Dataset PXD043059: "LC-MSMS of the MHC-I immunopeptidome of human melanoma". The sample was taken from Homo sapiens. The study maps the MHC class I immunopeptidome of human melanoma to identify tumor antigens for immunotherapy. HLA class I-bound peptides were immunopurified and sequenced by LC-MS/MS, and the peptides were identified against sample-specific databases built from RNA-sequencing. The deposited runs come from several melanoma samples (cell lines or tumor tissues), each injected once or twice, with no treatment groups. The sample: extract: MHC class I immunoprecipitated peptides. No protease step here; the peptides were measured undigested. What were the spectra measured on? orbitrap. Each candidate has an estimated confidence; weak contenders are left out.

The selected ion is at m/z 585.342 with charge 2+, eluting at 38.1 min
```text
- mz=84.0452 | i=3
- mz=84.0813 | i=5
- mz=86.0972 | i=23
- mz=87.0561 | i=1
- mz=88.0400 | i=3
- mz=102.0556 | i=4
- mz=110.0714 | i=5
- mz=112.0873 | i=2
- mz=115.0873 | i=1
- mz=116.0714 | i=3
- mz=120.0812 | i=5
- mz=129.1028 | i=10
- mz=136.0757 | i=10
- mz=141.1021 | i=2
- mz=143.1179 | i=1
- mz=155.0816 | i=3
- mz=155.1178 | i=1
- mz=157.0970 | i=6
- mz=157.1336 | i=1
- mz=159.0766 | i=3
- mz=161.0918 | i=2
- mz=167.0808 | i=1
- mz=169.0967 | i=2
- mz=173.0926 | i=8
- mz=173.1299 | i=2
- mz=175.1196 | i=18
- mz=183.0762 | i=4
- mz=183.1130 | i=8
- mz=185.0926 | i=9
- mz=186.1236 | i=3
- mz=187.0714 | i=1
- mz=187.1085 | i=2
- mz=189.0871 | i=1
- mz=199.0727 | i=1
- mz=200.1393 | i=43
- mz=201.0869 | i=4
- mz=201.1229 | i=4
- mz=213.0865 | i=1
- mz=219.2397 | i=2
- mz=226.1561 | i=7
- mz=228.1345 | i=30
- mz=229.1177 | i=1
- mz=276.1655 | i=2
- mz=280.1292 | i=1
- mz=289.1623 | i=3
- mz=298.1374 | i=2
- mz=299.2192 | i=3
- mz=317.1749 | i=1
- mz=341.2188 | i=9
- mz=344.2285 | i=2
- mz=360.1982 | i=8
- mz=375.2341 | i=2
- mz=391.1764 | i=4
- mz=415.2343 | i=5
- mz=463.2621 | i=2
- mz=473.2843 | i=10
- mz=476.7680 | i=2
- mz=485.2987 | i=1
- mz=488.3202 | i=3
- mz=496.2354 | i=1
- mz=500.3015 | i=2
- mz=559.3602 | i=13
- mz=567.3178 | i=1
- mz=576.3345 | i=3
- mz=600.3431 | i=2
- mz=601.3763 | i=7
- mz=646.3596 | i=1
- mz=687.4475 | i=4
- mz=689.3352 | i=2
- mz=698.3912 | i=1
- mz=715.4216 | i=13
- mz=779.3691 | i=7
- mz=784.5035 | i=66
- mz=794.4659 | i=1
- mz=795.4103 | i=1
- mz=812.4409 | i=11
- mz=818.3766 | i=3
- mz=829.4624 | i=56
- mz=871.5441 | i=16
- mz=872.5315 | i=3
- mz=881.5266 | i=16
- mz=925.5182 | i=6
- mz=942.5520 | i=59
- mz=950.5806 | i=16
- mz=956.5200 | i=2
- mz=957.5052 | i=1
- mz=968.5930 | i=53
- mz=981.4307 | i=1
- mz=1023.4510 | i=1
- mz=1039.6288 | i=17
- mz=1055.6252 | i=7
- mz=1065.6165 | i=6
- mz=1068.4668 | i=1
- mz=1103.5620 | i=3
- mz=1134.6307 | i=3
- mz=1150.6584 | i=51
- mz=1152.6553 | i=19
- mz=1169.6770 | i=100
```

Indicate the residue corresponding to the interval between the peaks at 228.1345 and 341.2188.
Gap: 113.0843 | Match: leucine or isoleucine (L/I) | Residue mass: 113.0841

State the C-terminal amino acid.
R (arginine).

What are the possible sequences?
1. NLINNKIANR [very high, 99%]

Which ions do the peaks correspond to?
175.1196	y1
289.1623	y2
360.1982	y3
473.2843	y4
601.3763	y5
715.4216	y6
829.4624	y7
415.2343	y7^2+
942.5520	y8
1055.6252	y9
228.1345	b2
341.2188	b3
881.5266	b8
698.3912	y6-NH3
812.4409	y7-NH3
925.5182	y8-NH3
463.2621	y8-NH3^2+
87.0561	a1
200.1393	a2
576.3345	p-H2O^2+
1169.6770	p
84.0813	immonium K-NH3
86.0972	immonium L/I
112.0873	immonium R-NH3

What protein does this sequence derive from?
26S proteasome non-ATPase regulatory subunit 7 (PSMD7, P51665), residues 274 to 283.